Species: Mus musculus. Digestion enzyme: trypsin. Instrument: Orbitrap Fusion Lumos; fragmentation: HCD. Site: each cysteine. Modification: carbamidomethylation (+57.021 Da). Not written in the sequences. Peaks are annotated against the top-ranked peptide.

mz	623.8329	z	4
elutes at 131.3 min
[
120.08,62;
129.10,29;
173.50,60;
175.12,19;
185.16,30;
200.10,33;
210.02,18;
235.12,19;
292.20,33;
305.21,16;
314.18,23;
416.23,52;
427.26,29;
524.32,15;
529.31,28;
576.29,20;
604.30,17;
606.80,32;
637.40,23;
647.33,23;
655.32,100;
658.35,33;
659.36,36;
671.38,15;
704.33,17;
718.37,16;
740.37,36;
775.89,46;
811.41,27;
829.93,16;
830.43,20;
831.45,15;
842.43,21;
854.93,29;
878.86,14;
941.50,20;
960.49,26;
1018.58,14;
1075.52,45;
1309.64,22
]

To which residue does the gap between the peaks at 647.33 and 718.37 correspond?
The peaks are 71.04 apart, matching alanine (A) with residue mass 71.04.

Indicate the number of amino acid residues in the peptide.
23 residues.

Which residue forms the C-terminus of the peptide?
Arginine [R].

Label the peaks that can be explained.
ion	m/z
y1 +R	175.12
y4 +QIC	576.29
y5 +A	647.33
y6 +A	718.37
y7 +I	831.45
y7²⁺	416.23
y8 +E	960.49
y9 +N[Deamidated]	1075.52
y10²⁺ +H	606.80
y11 +P	1309.64
y11²⁺	655.32
y13²⁺ +GL	740.37
y14²⁺ +A	775.89
y15²⁺ +A	811.41
y16²⁺ +S	854.93
b3 +GQK	314.18
b4 +I	427.26
b5 +P	524.32
b6 +I	637.40
int AQ	200.10
int PH	235.12
immonium F	120.08

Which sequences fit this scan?
GQKIPIFSAAGLPHN[Deamidated]EIAAQICR
Confidence: 99%

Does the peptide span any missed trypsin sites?
Number missed: 1, directly after K3.

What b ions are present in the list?
b3, b4, b5 and b6.

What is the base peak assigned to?
The signal at m/z 655.32 corresponds to y11²⁺, namely the last 11 residues (PHNEIAAQICR), charge 2+.

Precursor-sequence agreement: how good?
With a calculated m/z of 623.8324, the error comes to +0.8 ppm.